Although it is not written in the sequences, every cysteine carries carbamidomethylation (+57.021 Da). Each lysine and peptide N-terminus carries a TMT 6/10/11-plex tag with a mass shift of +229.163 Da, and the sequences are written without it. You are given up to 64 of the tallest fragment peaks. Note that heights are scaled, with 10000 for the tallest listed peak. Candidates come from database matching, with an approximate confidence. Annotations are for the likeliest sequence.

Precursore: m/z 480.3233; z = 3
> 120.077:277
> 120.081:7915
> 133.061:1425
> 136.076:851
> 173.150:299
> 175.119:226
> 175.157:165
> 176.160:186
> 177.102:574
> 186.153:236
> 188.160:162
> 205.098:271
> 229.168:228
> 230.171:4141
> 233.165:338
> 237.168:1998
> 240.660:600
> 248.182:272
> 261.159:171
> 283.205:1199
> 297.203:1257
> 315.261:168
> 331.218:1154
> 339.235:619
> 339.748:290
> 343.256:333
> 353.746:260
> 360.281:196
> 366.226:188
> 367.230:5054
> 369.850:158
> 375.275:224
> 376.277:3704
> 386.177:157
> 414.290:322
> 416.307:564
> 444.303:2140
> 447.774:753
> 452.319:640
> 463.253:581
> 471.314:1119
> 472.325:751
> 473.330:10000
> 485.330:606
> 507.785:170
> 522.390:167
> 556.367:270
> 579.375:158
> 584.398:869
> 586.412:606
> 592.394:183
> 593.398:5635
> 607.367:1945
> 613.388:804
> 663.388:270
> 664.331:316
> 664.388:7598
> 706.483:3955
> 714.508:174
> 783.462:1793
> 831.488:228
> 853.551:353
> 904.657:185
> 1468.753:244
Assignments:
  376.277 y1
  367.230 b1
  240.660 b2++
  593.398 b3
  297.203 b3++
  706.483 b4
  353.746 b4++
  339.235 a1
  452.319 a2
  120.081 imm F
  230.171 tag ion
Leading candidate: HLIILPFK, possible; alternatively HLIILFPK, unlikely
The peaks leave doubt about the order of one residue pair.

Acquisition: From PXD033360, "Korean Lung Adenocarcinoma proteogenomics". Material from Homo sapiens was analysed. Sample details: material: lung tissue; clinical group: never-smoker lung adenocarcinoma without EGFR or ALK alteration; extract: tryptic peptides, high-pH reversed-phase fraction, global proteome; fraction: 12. Proteolytic enzyme: trypsin. Peptides were fragmented with HCD and the spectra were recorded on Q Exactive.